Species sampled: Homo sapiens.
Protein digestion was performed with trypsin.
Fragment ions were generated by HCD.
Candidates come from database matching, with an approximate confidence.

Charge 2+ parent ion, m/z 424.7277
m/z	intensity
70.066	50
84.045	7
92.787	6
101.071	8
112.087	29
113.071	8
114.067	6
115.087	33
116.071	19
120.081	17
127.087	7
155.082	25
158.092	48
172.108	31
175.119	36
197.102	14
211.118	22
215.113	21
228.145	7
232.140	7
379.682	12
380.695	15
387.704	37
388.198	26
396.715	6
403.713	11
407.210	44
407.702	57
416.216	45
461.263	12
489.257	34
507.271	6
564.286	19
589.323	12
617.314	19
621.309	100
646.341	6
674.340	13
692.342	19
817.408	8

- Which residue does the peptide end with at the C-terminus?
  Arginine [R].

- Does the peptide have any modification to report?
  Yes, it has methylation on R2.

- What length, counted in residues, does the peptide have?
  The peptide is 8 residues long.

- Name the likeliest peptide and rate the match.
  GR(me)GGFQGR
P(correct): 99%
Alternative assignments: none found

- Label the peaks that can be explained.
  84.045 → Imm-Q-17
101.071 → Imm-Q
112.087 → Imm-R-17
120.081 → Imm-F
158.092 → y1-17
175.119 → y1
211.118 → b2-17
215.113 → y2-17
228.145 → b2
232.140 → y2
387.704 → y7-17(2+)
416.216 → parent-17(2+)
461.263 → a5
489.257 → b5
507.271 → y4
564.286 → y5
589.323 → a6
617.314 → b6
621.309 → y6
646.341 → a7
674.340 → b7